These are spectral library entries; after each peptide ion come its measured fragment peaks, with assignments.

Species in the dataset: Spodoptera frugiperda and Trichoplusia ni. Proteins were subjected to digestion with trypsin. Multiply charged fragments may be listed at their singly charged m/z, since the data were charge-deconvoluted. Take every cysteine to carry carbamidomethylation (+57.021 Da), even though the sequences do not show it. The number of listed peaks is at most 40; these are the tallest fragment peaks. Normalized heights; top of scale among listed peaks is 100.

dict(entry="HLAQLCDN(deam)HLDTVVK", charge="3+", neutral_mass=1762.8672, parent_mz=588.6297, mz=np.array([129.102, 130.086, 147.113, 183.149, 200.103, 211.144, 223.156, 246.156, 246.182, 251.151, 304.177, 340.186, 406.238, 446.301, 450.246, 545.744, 561.325, 563.332, 582.627, 602.291, 674.412, 710.325, 710.819, 713.342, 757.368, 762.406, 811.475, 838.394, 850.535, 902.423, 926.500, 966.426, 1041.519, 1062.485, 1176.613, 1201.553, 1315.615, 1318.587, 1401.630, 1762.878]), relInt=np.array([21, 18, 31, 20, 15, 12, 45, 14, 8, 53, 8, 6, 8, 10, 15, 17, 6, 7, 5, 6, 26, 8, 16, 6, 7, 6, 9, 13, 5, 15, 16, 20, 15, 11, 29, 14, 6, 16, 57, 100]), assignment=["y1-18", "y1-17", "y1", "", "int. AQ", "", "a2", "", "y2", "b2", "b3-18", "", "y7^2+", "y4", "b4", "b9^2+", "y5", "b5", "p-18^3+", "b10^2+", "y6", "b12^2+", "", "y12-17^2+", "y13^2+", "", "y7", "b7", "", "", "y8", "", "y9", "", "", "y10", "", "b11", "b12-18", ""])
Posterior probability: 99%

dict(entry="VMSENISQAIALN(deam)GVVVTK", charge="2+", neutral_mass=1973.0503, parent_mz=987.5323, mz=np.array([147.113, 158.248, 203.121, 225.404, 248.160, 293.159, 331.125, 347.230, 374.090, 446.301, 470.259, 580.422, 602.386, 674.310, 717.413, 830.508, 891.960, 901.538, 1014.622, 1085.659, 1300.752]), relInt=np.array([10, 8, 35, 9, 37, 10, 52, 20, 11, 35, 13, 13, 56, 16, 94, 34, 12, 77, 39, 46, 100]), assignment=["y1", "", "a2", "", "y2", "", "int. SEN", "y3", "", "y4", "", "", "y6", "b6", "y7", "y8", "", "y9", "y10", "y11", "y13"])
Posterior probability: 99%

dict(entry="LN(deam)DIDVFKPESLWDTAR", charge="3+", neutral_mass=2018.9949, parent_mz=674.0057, mz=np.array([120.081, 123.922, 129.102, 175.119, 181.137, 183.149, 187.108, 211.144, 229.118, 231.062, 276.170, 282.144, 328.187, 344.145, 347.204, 429.235, 459.176, 600.296, 648.312, 782.402, 839.439, 848.428, 953.978, 1074.523, 1202.616, 1202.627, 1349.685, 1350.652, 1907.935]), relInt=np.array([3, 2, 12, 2, 2, 2, 2, 2, 4, 3, 11, 5, 2, 17, 8, 4, 8, 3, 11, 9, 3, 5, 17, 100, 14, 11, 5, 3, 30]), assignment=["imm(F)", "", "", "y1", "", "", "", "", "b2", "int. N(deam)D", "int. FK", "", "int. IDV", "b3", "y3", "", "int. N(deam)DID", "", "y5", "", "", "y7", "", "y9", "y10", "", "y11", "", ""])
Posterior probability: 98%

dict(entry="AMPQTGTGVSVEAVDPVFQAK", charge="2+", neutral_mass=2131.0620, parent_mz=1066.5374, mz=np.array([147.113, 147.998, 169.134, 175.090, 178.212, 198.122, 218.149, 226.118, 327.166, 346.209, 384.188, 467.223, 472.259, 485.239, 493.276, 543.291, 613.330, 623.318, 641.330, 684.688, 689.398, 804.431, 809.412, 903.494, 965.494, 974.532, 975.521, 1027.521, 1103.572, 1126.559, 1202.650, 1224.593, 1241.604, 1289.677, 1388.763, 1445.757, 1546.798, 1603.835, 1704.873, 1911.962]), relInt=np.array([3, 2, 4, 3, 11, 4, 10, 36, 19, 6, 5, 3, 5, 4, 21, 4, 5, 4, 6, 3, 100, 21, 3, 9, 19, 16, 4, 4, 18, 4, 9, 4, 11, 54, 4, 16, 4, 24, 17, 19]), assignment=["y1", "", "", "a2", "", "int. PQ-28", "y2", "int. PQ", "int. PQT", "y3", "int. PQTG", "", "int. PVFQ", "int. PQTGT", "y4", "y10-18^2+", "", "", "", "", "y6", "y7", "", "y8", "y19^2+", "y9", "", "", "y10", "", "y11", "", "", "y12", "y13", "y14", "y15", "y16", "y17", "y19-18"])
Posterior probability: 99%